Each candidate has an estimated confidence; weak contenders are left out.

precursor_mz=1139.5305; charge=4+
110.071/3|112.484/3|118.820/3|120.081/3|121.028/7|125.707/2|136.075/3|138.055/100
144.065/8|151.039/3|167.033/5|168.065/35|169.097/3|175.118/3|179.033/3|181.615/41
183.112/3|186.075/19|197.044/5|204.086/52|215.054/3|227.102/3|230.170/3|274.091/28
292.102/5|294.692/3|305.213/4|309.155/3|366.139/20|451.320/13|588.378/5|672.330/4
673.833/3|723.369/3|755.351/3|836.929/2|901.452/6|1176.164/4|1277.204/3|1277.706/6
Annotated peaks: -
Interpretation: none found

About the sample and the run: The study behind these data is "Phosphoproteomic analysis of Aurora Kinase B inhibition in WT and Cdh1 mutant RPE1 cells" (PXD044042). The sample derives from Homo sapiens. Recorded for this sample: strain: RPE1; material: cells; tmt mix: wild type and Cdh1 mutant, barasertib and untreated. The peptides come from proteins digested with trypsin. Note that the data were acquired on Orbitrap Eclipse with HCD fragmentation.